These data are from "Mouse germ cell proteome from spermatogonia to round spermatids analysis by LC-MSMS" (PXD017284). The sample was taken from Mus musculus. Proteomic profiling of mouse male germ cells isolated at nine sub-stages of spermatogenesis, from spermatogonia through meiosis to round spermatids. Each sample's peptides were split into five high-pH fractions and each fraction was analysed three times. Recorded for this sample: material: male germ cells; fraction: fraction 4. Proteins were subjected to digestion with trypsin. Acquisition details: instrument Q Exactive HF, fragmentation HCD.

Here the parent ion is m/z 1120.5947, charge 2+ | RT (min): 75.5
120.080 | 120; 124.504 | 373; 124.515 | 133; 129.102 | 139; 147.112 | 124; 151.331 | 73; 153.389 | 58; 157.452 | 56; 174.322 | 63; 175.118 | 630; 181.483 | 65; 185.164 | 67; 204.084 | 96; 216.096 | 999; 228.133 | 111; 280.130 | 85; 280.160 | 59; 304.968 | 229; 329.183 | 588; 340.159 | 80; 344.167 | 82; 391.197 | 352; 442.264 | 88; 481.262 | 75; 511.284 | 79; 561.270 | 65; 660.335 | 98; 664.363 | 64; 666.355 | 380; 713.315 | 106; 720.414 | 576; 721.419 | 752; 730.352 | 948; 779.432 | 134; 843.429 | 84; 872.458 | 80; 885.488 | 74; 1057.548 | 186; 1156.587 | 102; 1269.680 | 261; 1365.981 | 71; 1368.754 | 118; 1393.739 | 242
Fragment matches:
129.102,y(1)-H2O+
147.112,y(1)+
216.096,b(2)+
228.133,internal NI
329.183,b(3)+
340.159,internal PNQ
391.197,y(3)+
442.264,b(4)+
511.284,b(5)-H2O+
666.355,y(6)-CH4SO+
713.315,y(6)-NH3+
730.352,y(6)+
779.432,y(7)-CH4SO+
843.429,y(7)+
872.458,b(8)+
1057.548,y(9)+
1156.587,y(10)+
1269.680,y(11)+
1368.754,y(12)+
Suggested sequence: TNILSSQQVIVDVLPNQPM[Oxidation]K (0.99)
Molecular formula: C97H166N26O32S | Error: -6.0 ppm | Cleavages seen: 11 of 19 | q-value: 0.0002 | Source protein: Structural maintenance of chromosomes flexible hinge domain-containing protein 1 (Smchd1, Q6P5D8) | Position in protein: 1472-1491